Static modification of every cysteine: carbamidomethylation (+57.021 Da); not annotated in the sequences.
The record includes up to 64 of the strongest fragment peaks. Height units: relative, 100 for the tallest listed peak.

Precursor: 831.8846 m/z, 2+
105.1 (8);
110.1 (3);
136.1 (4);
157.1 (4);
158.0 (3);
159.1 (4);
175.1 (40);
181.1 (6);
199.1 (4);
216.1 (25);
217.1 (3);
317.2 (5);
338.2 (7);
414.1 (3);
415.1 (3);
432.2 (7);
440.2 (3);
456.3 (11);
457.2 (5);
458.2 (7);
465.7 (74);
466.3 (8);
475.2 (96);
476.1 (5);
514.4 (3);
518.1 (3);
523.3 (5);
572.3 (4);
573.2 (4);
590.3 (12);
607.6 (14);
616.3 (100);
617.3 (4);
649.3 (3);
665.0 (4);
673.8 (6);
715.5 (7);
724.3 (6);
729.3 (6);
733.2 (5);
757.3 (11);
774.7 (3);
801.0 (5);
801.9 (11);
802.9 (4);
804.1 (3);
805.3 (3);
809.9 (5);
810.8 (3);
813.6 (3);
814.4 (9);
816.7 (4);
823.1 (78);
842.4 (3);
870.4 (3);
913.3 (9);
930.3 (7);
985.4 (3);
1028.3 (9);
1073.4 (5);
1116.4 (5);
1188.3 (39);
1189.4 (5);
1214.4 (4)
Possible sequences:
#1 SQTDWDALRDHYR 0.99
Modifications: none
Chemical formula: C71H103N23O24
Precursor error: +0.0 ppm
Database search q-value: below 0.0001
Protein: Putative thymidylate kinase (SPN3US_0100, G5DEJ3)
Protein positions: 157-169
Species: Salmonella phage
Observed mass: 1661.755 Da
Fragment matches: y1 = 175.1, y2 = 338.2, y3 = 475.2, y4 = 590.3, y7++ = 465.7, y8++ = 523.3, y9++ = 616.3, y10++ = 673.8, b2 = 216.1, b3 = 317.2, b4 = 432.2, b6 = 733.2, b9 = 1073.4, b10 = 1188.3, y1-H2O = 157.1, y3-NH3 = 458.2, y4-H2O = 572.3, y5-NH3 = 729.3, y6-NH3 = 842.4, y7-NH3 = 913.3, y9-H2O++ = 607.6, b2-NH3 = 199.1, b4-H2O = 414.1, b4-NH3 = 415.1, prec-H2O++ = 823.1, imm. H = 110.1, imm. Y = 136.1, imm. W = 159.1, y3 M+1 = 476.1, b10 M+1 = 1189.4

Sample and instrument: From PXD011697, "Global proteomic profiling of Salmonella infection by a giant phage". The biological source of the sample is Salmonella phage SPN3US. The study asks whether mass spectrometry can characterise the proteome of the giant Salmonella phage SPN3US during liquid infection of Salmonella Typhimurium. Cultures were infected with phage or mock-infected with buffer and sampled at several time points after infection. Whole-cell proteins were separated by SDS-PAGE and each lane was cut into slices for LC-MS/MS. Conditions of this sample: material: cells; medium: M9CA medium with glucose. Proteins were subjected to digestion with trypsin. The measurements were made on Orbitrap Fusion Lumos. Low-resolution MS/MS; allow 0.5 m/z on fragment masses.